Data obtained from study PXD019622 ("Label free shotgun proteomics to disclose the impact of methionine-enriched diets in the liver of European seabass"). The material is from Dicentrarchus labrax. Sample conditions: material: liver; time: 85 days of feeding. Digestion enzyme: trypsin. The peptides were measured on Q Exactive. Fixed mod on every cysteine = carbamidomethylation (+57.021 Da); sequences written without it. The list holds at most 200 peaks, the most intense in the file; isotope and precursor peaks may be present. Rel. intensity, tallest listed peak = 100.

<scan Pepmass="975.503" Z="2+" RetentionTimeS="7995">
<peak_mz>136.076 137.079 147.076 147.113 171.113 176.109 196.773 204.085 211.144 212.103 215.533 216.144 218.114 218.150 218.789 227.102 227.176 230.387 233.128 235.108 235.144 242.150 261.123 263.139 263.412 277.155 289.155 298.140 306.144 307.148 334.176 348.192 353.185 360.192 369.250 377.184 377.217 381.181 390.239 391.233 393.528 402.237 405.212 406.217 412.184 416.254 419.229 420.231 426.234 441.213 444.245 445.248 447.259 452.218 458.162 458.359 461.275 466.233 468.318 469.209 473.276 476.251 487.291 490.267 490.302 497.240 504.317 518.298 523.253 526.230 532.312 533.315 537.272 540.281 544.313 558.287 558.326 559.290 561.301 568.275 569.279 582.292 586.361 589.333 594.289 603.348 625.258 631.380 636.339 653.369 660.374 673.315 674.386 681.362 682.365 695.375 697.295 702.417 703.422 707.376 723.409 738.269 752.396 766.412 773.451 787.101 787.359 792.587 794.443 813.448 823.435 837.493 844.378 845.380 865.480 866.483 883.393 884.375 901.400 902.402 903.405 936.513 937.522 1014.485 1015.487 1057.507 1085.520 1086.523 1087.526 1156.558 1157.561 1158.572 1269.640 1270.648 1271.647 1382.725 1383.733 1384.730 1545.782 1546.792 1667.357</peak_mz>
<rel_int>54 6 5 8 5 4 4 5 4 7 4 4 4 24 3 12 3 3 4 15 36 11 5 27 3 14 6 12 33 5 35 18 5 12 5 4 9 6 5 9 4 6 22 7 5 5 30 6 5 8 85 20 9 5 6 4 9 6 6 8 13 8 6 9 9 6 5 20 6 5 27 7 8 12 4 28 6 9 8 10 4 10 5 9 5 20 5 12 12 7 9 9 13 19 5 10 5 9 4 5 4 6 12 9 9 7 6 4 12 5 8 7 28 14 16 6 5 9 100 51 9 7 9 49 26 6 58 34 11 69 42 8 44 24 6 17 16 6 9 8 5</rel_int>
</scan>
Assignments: Y immonium = 136.076; Y immonium isotope = 137.079; y1 = 147.113; internal VA = 171.113; internal NP = 212.103; y2 = 218.150; internal PE = 227.102; internal LL = 227.176; internal AY = 235.108; a2 = 235.144; internal VAA = 242.150; b2 = 263.139; internal YL = 277.155; internal PEA = 298.140; internal AAY = 306.144; internal AAY isotope = 307.148; b3 = 334.176; internal AYL = 348.192; internal LLAA = 369.250; a4 = 377.217; internal YLL = 390.239; b4 = 405.212; b4 isotope = 406.217; internal NPEA = 412.184; internal AAYL = 419.229; internal AAYL isotope = 420.231; y4-H2O = 426.234; y4 = 444.245; y4 isotope = 445.248; internal AYLL = 461.275; y5-H2O = 540.281; y5 = 558.287; y5 isotope = 559.290; b5 = 568.275; b5 isotope = 569.279; a6 = 653.369; y6 = 673.315; b6 = 681.362; b6 isotope = 682.365; y7 = 787.359; b7 = 794.443; y8 = 844.378; y8 isotope = 845.380; b8 = 865.480; b8 isotope = 866.483; y9-H2O = 883.393; y9-NH3 = 884.375; y9 = 901.400; y9 isotope = 902.402; y9 2nd isotope = 903.405; b9 = 936.513; y10 = 1014.485; y10 isotope = 1015.487; y11 = 1085.520; y11 isotope = 1086.523; y11 2nd isotope = 1087.526; y12 = 1156.558; y12 isotope = 1157.561; y12 2nd isotope = 1158.572; y13 = 1269.640; y13 isotope = 1270.648; y13 2nd isotope = 1271.647; y14 = 1382.725; y14 isotope = 1383.733; y14 2nd isotope = 1384.730; y15 = 1545.782; y15 isotope = 1546.792
Potential peptides:
  YVAAYLLAALGGNDNPEAK: 0.99
Modifications: none
Chemical formula: C88H136N22O28
Monoisotopic mass: 1948.9894 Da
Share of listed intensity explained: 71%
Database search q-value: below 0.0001
Residues whose order the peaks leave open: Y1-V2, P16-E17